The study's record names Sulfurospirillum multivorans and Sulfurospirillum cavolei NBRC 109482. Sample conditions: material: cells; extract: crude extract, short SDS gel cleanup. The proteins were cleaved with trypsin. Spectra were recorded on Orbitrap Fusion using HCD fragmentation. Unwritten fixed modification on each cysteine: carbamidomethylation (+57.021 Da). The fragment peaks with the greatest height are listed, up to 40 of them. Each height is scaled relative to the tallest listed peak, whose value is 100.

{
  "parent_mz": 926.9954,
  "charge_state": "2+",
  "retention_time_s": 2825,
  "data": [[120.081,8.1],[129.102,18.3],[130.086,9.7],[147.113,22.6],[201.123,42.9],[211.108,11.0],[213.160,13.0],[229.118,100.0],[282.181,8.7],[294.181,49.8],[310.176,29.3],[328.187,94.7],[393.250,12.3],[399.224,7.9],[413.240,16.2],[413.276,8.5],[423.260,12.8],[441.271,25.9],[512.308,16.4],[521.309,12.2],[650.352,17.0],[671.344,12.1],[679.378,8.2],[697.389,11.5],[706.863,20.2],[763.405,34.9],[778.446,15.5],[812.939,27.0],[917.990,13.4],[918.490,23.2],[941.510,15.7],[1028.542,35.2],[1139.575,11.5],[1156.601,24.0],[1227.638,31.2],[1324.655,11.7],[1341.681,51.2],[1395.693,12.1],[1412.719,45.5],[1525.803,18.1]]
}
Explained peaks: {"b2": 229.118, "b3": 328.187, "y11": 1341.681, "y2": 294.181, "y12": 1412.719, "a2": 201.123, "y8": 1028.542, "y13++": 763.405, "y10": 1227.638, "b3-H2O": 310.176, "y14++": 812.939, "b4": 441.271, "y9": 1156.601, "parent-NH3++": 918.490, "y1": 147.113, "y12++": 706.863, "y1-H2O": 129.102, "y13": 1525.803, "y5": 650.352, "b5": 512.308, "y7": 941.510, "y6": 778.446, "parent-H2O++": 917.990, "VL internal": 213.160, "b4-H2O": 423.260, "y3": 393.250, "y4": 521.309, "y12-NH3": 1395.693, "y11++": 671.344, "y11-NH3": 1324.655, "y9-NH3": 1139.575, "b7": 697.389, "b2-H2O": 211.108, "y1-NH3": 130.086, "a4": 413.276, "b7-H2O": 679.378, "immonium F": 120.081}
Likeliest peptide: EVVLANAQSYKEQVFK
Match probability: 99%
Formula: C84H133N21O26 | Precursor mass error: +1.7 ppm | Intensity explained: 97% | Bond coverage: 14 of 15 | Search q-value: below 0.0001 | From protein: Tyrosine--tRNA ligase (tyrS, A0AA86DZ68) | Protein positions: 100-115 | Taxon: Sulfurospirillum multivorans